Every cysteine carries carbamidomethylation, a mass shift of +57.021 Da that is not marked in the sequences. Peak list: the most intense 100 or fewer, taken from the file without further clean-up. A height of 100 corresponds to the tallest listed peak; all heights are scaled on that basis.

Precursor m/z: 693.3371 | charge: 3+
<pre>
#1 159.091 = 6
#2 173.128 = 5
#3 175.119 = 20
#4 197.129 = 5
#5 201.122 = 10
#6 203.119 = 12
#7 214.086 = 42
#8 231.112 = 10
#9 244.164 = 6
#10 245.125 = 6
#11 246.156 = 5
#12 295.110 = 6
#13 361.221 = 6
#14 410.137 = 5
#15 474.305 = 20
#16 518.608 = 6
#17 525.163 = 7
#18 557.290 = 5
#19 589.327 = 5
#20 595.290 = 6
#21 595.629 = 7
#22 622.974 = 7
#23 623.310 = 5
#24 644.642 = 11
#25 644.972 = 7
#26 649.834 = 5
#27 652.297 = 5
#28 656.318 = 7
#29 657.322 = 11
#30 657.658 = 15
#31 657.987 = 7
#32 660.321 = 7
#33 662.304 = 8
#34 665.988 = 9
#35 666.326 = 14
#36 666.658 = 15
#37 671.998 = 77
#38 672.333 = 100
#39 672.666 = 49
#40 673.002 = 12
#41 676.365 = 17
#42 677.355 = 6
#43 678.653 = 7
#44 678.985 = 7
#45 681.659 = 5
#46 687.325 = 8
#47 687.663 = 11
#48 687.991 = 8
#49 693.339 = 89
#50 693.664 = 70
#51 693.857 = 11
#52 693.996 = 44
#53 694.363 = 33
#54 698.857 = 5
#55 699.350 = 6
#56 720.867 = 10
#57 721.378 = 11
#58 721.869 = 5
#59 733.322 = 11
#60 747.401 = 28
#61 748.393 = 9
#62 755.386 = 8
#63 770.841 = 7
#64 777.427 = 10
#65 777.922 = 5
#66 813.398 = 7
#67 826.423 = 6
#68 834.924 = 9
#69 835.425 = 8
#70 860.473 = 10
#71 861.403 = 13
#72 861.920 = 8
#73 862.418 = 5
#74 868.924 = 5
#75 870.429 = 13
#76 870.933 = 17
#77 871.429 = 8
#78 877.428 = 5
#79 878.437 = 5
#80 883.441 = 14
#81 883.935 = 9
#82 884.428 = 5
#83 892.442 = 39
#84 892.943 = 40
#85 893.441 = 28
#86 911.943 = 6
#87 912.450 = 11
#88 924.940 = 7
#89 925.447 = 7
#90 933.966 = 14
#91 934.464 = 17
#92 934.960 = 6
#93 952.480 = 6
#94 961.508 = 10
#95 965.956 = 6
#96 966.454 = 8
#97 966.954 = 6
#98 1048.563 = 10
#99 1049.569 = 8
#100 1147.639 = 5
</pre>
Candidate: no peptide assigned
Observed mass: 2076.989 Da

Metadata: The sample was sourced from Homo sapiens. Experimental condition: material: anti-Flag immunoprecipitate from whole-cell lysate; extract: Flag affinity pull-down, SDS-PAGE gel bands. enzyme=trypsin. Which instrument and fragmentation? Q Exactive HF and HCD.